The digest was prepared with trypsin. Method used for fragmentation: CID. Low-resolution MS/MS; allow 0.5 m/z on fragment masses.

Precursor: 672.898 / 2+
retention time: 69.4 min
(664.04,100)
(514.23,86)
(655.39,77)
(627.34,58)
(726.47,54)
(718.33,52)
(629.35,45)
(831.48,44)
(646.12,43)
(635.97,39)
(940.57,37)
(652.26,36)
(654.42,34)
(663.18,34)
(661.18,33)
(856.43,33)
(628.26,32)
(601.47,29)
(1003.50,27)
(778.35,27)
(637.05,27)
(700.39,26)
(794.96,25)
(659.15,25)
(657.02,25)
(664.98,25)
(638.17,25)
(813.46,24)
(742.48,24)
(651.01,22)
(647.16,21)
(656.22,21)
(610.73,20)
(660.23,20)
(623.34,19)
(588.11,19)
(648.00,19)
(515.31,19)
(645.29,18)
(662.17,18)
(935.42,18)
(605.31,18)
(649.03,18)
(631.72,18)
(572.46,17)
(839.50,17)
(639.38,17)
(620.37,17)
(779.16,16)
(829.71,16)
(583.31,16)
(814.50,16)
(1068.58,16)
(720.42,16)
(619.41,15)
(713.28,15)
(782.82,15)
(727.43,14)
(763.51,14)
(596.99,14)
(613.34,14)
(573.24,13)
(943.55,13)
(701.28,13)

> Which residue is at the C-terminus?
It is arginine (R).

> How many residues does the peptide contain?
12 residues in total.

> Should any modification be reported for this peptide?
Negative.

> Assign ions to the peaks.
514.23 -> y4, 515.31 -> y4 iso1, 619.41 -> b6, 627.34 -> y5, 664.04 -> prec-H2O²⁺, 700.39 -> b7-H2O, 701.28 -> b7-H2O iso1, 718.33 -> b7, 726.47 -> y6, 727.43 -> y6 iso1, 813.46 -> b8-H2O, 814.50 -> b8-H2O iso1, 831.48 -> b8, 839.50 -> y7, 940.57 -> y8, 1068.58 -> y10

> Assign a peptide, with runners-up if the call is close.
YLGATLVLPEIR, probability 99%

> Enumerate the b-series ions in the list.
b6, b7 and b8.

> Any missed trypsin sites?
No missed sites.

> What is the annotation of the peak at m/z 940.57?
The identity of the m/z 940.57 peak is y8: the last 8 residues (TLVLPEIR), charge 1+.

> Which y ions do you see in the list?
y4, y5, y6, y7, y8 and y10.